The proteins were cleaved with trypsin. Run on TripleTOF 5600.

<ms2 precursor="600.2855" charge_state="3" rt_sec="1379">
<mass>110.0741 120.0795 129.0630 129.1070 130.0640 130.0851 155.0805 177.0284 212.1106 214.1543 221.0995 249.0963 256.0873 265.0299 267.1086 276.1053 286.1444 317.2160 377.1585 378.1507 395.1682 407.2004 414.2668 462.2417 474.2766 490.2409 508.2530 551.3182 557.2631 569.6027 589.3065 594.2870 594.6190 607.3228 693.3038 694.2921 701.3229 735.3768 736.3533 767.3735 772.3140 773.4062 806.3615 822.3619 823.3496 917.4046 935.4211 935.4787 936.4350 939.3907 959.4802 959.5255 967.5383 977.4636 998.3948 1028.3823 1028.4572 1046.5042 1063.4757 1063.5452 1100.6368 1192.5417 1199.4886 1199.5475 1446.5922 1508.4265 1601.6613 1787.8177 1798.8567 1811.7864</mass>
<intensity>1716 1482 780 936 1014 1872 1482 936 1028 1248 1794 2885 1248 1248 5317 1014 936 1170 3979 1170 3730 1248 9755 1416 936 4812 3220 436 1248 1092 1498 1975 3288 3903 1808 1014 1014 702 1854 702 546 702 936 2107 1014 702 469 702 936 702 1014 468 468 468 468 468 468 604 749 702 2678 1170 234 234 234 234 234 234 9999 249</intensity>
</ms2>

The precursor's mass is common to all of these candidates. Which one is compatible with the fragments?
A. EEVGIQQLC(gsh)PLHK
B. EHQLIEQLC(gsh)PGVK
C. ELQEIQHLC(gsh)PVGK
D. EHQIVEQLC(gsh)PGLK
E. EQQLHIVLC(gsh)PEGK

D, peptide EHQIVEQLC(gsh)PGLK. Tally of matched b and y ions: 0 for A, 3 for B, 0 for C, 12 for D and 0 for E.

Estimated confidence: high, 90%
Annotated peaks: 317.2160 y3, 414.2668 y4, 822.3619 y5, 935.4211 y6, 1063.4757 y7, 1192.5417 y8, 267.1086 b2, 395.1682 b3, 508.2530 b4, 607.3228 b5, 736.3533 b6, 693.3038 b9^2, 130.0851 y1-17, 249.0963 b2-18, 377.1585 b3-18, 490.2409 b4-18, 589.3065 b5-18, 959.4802 b8-18, 594.2870 parent-18^3, 594.6190 parent-17^3, 1798.8567 parent, 155.0805 int. PG, 110.0741 Imm-H